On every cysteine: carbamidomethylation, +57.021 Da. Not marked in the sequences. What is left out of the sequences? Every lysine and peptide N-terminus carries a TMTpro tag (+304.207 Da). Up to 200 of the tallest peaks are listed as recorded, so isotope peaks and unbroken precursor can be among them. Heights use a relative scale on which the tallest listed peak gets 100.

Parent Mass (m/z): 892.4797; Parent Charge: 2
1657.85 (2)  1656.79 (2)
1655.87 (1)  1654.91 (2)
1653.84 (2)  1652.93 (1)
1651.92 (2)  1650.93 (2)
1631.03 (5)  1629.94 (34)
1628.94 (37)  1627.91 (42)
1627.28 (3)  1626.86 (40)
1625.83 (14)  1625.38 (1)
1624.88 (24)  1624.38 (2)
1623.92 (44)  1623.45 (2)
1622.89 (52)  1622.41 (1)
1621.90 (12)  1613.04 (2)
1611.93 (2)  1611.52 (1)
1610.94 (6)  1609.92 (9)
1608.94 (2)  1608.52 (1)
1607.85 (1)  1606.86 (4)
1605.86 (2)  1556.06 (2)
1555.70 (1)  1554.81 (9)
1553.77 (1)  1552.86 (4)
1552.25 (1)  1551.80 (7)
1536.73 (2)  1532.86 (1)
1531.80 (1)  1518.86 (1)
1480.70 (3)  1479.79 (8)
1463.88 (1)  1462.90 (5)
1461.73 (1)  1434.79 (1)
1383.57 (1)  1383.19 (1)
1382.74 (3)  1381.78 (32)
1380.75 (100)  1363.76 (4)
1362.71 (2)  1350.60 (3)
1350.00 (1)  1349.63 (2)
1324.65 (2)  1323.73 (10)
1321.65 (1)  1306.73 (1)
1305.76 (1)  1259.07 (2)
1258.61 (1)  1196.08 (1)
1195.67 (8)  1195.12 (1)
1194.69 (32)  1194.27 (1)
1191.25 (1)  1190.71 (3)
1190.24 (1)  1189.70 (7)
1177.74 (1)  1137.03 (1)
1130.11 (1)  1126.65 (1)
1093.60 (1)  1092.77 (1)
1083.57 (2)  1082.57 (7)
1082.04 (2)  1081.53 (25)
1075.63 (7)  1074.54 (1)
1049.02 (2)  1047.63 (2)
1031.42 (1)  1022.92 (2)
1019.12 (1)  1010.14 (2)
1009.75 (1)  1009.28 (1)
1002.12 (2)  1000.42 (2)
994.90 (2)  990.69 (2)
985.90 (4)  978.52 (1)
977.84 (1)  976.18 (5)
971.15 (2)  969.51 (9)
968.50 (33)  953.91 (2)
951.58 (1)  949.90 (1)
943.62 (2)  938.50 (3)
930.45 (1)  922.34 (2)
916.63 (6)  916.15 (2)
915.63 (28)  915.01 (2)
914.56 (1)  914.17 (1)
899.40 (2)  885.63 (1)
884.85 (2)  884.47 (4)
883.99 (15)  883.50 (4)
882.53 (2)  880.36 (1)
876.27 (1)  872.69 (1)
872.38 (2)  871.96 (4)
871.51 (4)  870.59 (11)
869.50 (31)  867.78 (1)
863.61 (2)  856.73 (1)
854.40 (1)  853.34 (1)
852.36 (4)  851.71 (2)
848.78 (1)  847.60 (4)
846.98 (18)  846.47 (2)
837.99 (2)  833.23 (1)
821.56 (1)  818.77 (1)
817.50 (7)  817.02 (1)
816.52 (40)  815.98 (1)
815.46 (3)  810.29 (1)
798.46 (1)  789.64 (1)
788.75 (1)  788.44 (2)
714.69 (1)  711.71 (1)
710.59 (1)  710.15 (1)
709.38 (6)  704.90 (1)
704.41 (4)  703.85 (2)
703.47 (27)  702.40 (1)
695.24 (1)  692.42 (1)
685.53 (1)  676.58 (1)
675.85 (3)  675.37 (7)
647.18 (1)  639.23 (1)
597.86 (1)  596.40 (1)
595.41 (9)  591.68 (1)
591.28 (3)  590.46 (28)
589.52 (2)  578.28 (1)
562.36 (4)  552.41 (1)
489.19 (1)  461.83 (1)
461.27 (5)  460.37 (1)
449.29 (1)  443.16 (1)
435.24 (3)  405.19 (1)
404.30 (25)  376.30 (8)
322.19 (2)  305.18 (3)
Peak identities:
- 305.18: y2-NH3
- 376.30: a1
- 404.30: b1
- 405.19: b1 isotope
- 461.27: b2
- 562.36: a3
- 590.46: b3
- 591.28: b3 isotope
- 595.41: y4
- 596.40: y4 isotope
- 703.47: b4
- 709.38: y5
- 816.52: b5
- 852.36: y6-NH3
- 853.34: y6-NH3 isotope
- 869.50: y6
- 870.59: y6 isotope
- 883.50: precursor-H2O(2+)
- 915.63: b6
- 968.50: y7
- 969.51: y7 isotope
- 1075.63: b7
- 1081.53: y8
- 1189.70: b8
- 1194.69: y9
- 1323.73: y10
- 1324.65: y10 isotope
- 1349.63: b9
- 1362.71: y11-H2O
- 1363.76: y11-NH3
- 1380.75: y11
- 1381.78: y11 isotope
- 1462.90: b10
- 1463.88: b10 isotope
- 1609.92: b11
- 1610.94: b11 isotope
Possible sequences:
1. VGQ[Deamidated]LLVCNCIFR, probability 99%
Monoisotopic mass: 1782.9445 Da
Intensity explained: 46%
Backbone bonds with an ion: 11 of 11
Observed mass: 1782.945 Da
Order not fixed by the main ion series: none

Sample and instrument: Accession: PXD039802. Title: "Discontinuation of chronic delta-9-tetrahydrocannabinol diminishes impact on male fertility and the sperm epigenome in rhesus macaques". organism=Macaca mulatta. The sample: run type: fraction series; material: seminal fluid; mixed conditions: pre-THC, moderate THC, heavy THC and post-discontinuation samples plus pooled reference. The protease here was trypsin. Instrument of acquisition: Orbitrap Fusion. The fragment scans are low resolution (about ±0.5 m/z).